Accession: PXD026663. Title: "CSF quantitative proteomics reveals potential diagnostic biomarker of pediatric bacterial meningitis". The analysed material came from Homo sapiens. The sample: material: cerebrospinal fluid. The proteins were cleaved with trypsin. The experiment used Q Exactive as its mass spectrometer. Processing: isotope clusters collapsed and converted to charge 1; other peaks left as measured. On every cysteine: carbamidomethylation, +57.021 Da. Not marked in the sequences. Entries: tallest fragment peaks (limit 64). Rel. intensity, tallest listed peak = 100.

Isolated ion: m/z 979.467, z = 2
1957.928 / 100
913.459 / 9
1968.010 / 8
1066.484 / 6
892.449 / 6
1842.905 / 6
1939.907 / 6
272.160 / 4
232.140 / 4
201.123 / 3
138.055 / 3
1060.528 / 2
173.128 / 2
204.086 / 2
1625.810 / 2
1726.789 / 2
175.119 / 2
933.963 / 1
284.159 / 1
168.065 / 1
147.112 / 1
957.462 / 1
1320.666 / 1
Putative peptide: DVVQITCLDGFEVVEGR + a sodium ion in place of a proton (+21.982 Da) (site open)
Match confidence: 40%
Alternatives: something unlisted 60%
Precursor neutral mass: 1956.919 Da
Fragment matches:
175.119	y1
232.140	y2
892.449	y8
1066.484	b9
1726.789	b15
1842.905	y16
1957.928	prec